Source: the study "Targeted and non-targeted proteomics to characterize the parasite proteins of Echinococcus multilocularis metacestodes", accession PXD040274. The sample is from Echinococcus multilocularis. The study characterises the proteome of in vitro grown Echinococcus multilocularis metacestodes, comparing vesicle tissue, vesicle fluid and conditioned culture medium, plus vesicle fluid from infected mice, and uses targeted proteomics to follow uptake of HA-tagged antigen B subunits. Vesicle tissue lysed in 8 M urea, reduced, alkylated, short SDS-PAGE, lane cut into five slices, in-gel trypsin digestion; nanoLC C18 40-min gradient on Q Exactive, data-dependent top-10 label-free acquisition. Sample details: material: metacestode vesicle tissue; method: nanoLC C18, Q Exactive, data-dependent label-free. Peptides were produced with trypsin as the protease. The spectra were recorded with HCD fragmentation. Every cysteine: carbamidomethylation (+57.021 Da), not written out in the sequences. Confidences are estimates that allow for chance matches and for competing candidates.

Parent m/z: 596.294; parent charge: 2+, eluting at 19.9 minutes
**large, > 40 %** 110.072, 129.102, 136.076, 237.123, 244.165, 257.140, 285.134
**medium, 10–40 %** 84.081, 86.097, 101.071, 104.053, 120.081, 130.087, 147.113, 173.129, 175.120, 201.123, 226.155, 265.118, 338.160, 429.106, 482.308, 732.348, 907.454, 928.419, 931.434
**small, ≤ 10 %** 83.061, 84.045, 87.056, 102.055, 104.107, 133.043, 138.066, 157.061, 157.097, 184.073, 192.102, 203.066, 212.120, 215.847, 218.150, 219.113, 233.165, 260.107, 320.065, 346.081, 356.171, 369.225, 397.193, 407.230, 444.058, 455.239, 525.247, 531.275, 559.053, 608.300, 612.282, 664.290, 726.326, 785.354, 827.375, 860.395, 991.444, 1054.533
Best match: HFAVESNYPK, probability 99%
Modifications: none | Elemental formula: C55H78N14O16 | Calculated monoisotopic mass: 1190.5720 Da | Taxon: Echinococcus multilocularis
Marked peaks:
E-18 immonium 84.045
K-17 immonium 84.081
N immonium 87.056
E immonium 102.055
H immonium 110.072
F immonium 120.081
y1-18 129.102
y1-17 130.087
Y immonium 136.076
y1 147.113
internal-FA 219.113
y2-18 226.155
y2 244.165
a2 257.140
b2 285.134
b3-18 338.160
b3 356.171
y3 407.230
b4 455.239
y5 608.300
b7 785.354
y8 907.454
y9 1054.533